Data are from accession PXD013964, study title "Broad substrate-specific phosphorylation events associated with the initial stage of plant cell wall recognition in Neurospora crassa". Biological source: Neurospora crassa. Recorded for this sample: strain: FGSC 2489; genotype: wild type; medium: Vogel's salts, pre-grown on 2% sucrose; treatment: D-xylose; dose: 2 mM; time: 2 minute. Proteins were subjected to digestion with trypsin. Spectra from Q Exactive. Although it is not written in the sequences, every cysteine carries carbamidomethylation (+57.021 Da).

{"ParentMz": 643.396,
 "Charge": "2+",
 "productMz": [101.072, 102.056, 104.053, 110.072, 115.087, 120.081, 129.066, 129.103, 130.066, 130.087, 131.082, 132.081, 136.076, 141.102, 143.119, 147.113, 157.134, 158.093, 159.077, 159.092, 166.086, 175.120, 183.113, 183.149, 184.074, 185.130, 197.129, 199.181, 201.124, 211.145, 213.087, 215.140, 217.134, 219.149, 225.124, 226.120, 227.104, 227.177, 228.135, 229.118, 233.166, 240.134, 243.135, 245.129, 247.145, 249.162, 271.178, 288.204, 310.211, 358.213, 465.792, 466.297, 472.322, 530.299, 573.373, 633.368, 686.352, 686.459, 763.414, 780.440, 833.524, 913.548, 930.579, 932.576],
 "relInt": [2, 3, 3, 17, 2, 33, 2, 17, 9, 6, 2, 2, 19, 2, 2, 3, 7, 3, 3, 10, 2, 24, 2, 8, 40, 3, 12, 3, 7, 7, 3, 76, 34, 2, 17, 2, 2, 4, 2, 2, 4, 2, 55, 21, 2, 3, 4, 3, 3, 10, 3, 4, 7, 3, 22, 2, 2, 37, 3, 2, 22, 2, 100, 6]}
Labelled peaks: y8 at 930.579, a2 at 215.140, b2 at 243.135, y6 at 686.459, int(PF-CO) at 217.134, Imm-F at 120.081, y1 at 175.120, y5 at 573.373, y7 at 833.524, int(PF) at 245.129, b2-H2O at 225.124, int(IPF) at 358.213, int(IP-CO) at 183.149, int(IP) at 211.145, y4 at 472.322, int(AL-CO) at 157.134, int(LI) at 227.177, y2-NH3 at 271.178, y1-NH3 at 158.093, int(LI-CO) at 199.181, a1 at 102.056, int(AL) at 185.130, y2 at 288.204, y8++ at 465.792, int(PFLTA) at 530.299, y8-NH3 at 913.548
Best hit: ELIPFLTALLR
Assignment confidence: very high
Modified residues: none
Elemental formula: C62H104N14O15
Protein match: DUF3074 domain-containing protein (NCU02700, Q7SH29)
Location: 89-99
Order taken from the database: E1-L2, A8-L9